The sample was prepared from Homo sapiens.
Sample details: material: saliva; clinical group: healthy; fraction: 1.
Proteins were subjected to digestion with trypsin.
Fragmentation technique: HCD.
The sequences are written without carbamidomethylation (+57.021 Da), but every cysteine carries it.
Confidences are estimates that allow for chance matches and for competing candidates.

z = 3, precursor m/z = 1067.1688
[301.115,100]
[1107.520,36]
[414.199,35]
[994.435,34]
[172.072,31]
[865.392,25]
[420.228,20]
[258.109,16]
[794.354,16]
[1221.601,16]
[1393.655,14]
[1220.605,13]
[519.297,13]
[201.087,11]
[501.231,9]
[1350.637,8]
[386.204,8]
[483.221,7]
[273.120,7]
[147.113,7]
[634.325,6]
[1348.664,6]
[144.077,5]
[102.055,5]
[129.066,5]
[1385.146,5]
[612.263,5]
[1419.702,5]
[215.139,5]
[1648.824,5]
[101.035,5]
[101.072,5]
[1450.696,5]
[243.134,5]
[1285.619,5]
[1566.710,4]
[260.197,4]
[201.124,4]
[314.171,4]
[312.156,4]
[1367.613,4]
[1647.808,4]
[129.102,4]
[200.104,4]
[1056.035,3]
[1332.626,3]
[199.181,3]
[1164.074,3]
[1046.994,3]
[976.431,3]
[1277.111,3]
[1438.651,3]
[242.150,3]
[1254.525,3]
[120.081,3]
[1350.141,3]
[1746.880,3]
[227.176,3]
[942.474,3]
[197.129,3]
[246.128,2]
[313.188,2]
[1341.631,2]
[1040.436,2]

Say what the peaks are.
147.113 y1 | 260.197 y2 | 420.228 y3 | 519.297 y4 | 634.325 y5 | 794.354 y6 | 865.392 y7 | 994.435 y8 | 1107.520 y9 | 1220.605 y10 | 1348.664 y11 | 1419.702 y12 | 1647.808 y14 | 1746.880 y15 | 942.474 y16 2+ | 1056.035 y19 2+ | 1164.074 y21 2+ | 1285.619 y23 2+ | 1350.141 y24 2+ | 1393.655 y25 2+ | 101.035 b1 | 172.072 b2 | 301.115 b3 | 414.199 b4 | 501.231 b5 | 1046.994 b20 2+ | 129.102 y1-H2O | 976.431 y8-H2O | 1277.111 y23-NH3 2+ | 1341.631 y24-NH3 2+ | 1385.146 y25-NH3 2+ | 483.221 b5-H2O | 612.263 b6-H2O | 144.077 a2 | 273.120 a3 | 386.204 a4 | 199.181 int(II-CO) | 200.104 int(AQ) | 201.087 int(AE) | 201.124 int(IS) | 215.139 int(EI-CO) | 227.176 int(II) | 242.150 int(QI) | 243.134 int(EI) | 313.188 int(LAQ) | 314.171 int(AEI) | 101.072 Imm-Q | 102.055 Imm-E | 1221.601 y10 isotope | 1350.637 y24 2+ isotope | 1648.824 y14 isotope

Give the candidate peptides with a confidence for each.
[+43.0058]-GAEISEENSEGGLHVDLAQIIEACDVCLK - very high

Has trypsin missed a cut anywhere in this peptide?
None.

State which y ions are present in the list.
y1, y2, y3, y4, y5, y6, y7, y8, y9, y10, y11, y12, y14, y15, y16, y19, y21, y23, y24 and y25.